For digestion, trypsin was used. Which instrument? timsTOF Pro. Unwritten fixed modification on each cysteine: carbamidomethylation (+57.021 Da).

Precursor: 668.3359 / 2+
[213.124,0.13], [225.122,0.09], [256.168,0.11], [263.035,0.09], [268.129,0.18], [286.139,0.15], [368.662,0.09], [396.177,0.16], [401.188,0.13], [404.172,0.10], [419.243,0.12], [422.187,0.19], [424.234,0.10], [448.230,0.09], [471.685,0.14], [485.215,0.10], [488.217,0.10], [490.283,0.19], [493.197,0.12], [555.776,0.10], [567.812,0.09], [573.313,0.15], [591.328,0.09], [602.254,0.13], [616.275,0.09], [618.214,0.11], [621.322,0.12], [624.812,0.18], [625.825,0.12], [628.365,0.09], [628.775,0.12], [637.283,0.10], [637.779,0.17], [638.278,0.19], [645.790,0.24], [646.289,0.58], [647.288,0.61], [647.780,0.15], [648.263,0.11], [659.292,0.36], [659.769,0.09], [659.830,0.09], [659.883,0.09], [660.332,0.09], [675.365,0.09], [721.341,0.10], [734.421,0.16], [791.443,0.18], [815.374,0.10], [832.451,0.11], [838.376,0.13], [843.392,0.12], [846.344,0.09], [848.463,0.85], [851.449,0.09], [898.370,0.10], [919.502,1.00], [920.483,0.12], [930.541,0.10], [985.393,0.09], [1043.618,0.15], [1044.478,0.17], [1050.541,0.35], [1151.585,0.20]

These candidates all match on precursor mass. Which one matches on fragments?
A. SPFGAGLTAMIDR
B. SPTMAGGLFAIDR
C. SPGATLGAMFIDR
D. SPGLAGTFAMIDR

Result: B, SPTMAGGLFAIDR. Matched b and y ions by option: 2 for A, 9 for B, 2 for C and 2 for D.

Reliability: 0.90
Assigned peaks: b3-H2O+ = 268.13, b3+ = 286.14, PTMA internal = 401.19, b5+ = 488.22, b7+ = 602.25, prec-NH3++ = 659.83, prec-NH3++ isotope = 660.33, y6+ = 734.42, y7+ = 791.44, y8+ = 848.46, y9+ = 919.50, y10+ = 1050.54, y11+ = 1151.59